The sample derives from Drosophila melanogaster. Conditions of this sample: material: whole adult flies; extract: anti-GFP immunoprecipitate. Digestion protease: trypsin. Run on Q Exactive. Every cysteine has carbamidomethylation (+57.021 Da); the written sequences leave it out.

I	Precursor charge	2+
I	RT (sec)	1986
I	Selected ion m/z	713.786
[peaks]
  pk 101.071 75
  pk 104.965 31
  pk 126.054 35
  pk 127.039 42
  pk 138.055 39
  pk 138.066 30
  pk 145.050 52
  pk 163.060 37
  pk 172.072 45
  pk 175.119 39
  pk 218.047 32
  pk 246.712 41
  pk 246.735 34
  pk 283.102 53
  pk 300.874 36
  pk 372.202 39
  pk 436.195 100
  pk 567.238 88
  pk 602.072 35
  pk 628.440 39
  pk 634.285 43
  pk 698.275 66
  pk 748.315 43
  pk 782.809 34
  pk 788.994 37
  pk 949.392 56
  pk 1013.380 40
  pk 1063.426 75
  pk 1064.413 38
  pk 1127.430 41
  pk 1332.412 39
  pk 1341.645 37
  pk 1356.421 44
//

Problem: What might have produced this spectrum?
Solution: GNQNSNNMMNM(+15.99)R, 0.90; GNQNSNNMM(+15.99)NMR, 0.10
These differ only in where the modification sits.

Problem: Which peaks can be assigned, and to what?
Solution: imm(Q) 101.07, b2 172.07, y1 175.12, b3-NH3 283.10, y3 436.20, y4 567.24, y5 698.28, y6-CH4SO 748.32, y8-CH4SO 949.39, y8 1013.38, y9 1127.43